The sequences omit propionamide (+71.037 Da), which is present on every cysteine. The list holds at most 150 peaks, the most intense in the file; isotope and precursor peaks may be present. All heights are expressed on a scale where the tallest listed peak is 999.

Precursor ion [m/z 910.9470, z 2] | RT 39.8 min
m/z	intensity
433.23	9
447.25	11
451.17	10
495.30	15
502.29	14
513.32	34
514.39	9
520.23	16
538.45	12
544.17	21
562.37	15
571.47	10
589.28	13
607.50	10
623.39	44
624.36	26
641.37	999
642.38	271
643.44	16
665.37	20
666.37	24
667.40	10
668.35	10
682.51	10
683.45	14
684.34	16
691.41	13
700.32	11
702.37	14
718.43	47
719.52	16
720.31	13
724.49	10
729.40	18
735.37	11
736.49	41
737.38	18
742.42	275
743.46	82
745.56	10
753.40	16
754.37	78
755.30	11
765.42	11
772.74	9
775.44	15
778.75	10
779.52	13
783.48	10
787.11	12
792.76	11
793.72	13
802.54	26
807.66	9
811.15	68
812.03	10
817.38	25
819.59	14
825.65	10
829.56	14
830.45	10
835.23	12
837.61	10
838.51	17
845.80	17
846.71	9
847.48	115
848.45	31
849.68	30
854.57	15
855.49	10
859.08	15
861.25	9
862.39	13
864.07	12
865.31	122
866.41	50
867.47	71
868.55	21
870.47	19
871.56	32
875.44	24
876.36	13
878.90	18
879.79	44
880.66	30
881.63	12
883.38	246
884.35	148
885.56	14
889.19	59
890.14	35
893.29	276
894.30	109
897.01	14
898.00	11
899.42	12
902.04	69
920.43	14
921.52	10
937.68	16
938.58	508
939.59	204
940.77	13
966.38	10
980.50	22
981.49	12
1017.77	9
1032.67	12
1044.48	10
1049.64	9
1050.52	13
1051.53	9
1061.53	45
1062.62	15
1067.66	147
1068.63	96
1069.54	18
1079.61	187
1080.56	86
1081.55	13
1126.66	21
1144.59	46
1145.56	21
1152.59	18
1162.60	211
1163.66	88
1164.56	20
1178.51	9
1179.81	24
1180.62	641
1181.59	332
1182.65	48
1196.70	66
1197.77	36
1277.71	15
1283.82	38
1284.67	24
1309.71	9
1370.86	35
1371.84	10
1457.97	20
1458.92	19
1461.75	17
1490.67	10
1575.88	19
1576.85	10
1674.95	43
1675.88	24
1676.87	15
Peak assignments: 641.37 [y6+]; 742.42 [y7+ +T]; 938.58 [y9+ +PV]; 1067.66 [y10+ +E]; 1196.70 [y11+ +E]; 1283.82 [y12+ +S]; 1370.86 [y13+ +S]; 811.15 [y15++ +YS]; 867.47 [y16++ +L]; 754.37 [b7+]; 883.38 [b8+ +E]; 980.50 [b9+ +P]; 1079.61 [b10+ +V]; 1180.62 [b11+ +T]; 1674.95 [b16+]; 623.39 [y6-H2O+]; 736.49 [b7-H2O+]; 865.31 [b8-H2O+]; 1061.53 [b10-H2O+]; 1162.60 [b11-H2O+]; 902.04 [parent-H2O++]; 737.38 [b7-H2O+ iso1]; 743.46 [y7+ iso1]; 755.30 [b7+ iso1]; 884.35 [b8+ iso1]; 939.59 [y9+ iso1]; 981.49 [b9+ iso1]; 1062.62 [b10-H2O+ iso1]; 1068.63 [y10+ iso1]; 1080.56 [b10+ iso1]; 1163.66 [b11-H2O+ iso1]; 1181.59 [b11+ iso1]; 1197.77 [y11+ iso1]; 1284.67 [y12+ iso1]; 1371.84 [y13+ iso1]; 1675.88 [b16+ iso1]
Call: SLYSSSEEPVTPPSNVK [secure]
Bonds covered: 11 of 16; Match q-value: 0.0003; Protein's organism: Clostridioides difficile; Measured neutral mass: 1819.879 Da

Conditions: Sample species: Clostridioides difficile 630. The sample: strain: 630Δerm; material: cells; extract: cytosolic protein fraction; medium: brain heart infusion (BHI) complex medium; time: late exponential phase; internal standard: 15N-labelled cells grown on 15N-CDCM. Proteins were subjected to digestion with trypsin. Fragment spectra were generated by CID and measured on LTQ Orbitrap Velos. Low-resolution MS/MS; allow 0.5 m/z on fragment masses.